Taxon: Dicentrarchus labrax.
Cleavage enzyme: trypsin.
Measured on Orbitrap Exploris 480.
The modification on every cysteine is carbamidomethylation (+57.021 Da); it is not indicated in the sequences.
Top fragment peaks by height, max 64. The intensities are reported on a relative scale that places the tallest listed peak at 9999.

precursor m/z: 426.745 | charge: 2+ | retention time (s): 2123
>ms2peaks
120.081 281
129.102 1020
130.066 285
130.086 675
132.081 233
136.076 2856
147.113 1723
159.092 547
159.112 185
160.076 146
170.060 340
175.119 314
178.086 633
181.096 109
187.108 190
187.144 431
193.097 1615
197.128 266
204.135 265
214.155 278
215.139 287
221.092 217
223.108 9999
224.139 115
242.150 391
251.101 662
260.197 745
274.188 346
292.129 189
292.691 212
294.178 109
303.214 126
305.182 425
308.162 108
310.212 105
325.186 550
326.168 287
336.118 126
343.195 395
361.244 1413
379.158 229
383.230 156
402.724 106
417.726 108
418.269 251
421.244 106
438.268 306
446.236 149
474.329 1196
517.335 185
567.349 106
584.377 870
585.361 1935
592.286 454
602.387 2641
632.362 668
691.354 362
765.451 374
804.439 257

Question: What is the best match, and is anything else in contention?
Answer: SYQITIK
Estimated confidence: secure

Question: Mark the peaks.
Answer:
129.102  y1-H2O
130.086  y1-NH3
136.076  Y immonium
147.113  y1
187.144  internal IT-CO
197.128  internal IT-H2O
214.155  internal QI-CO
215.139  internal IT
223.108  a2
242.150  internal QI
251.101  b2
260.197  y2
292.129  internal YQ
292.691  y5-H2O²⁺
325.186  internal QIT-H2O
343.195  internal QIT
361.244  y3
379.158  b3
383.230  y6²⁺
474.329  y4
584.377  y5-H2O
585.361  y5-NH3
602.387  y5
765.451  y6

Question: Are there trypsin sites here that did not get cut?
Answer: There are none.

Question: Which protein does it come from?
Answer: Complement component c3b, tandem duplicate 1 (LOC127354096, A0A8C4GSL5), residues 1500 to 1506.

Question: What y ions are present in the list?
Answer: y1, y2, y3, y4, y5 and y6.

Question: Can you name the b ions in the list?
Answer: b2 and b3.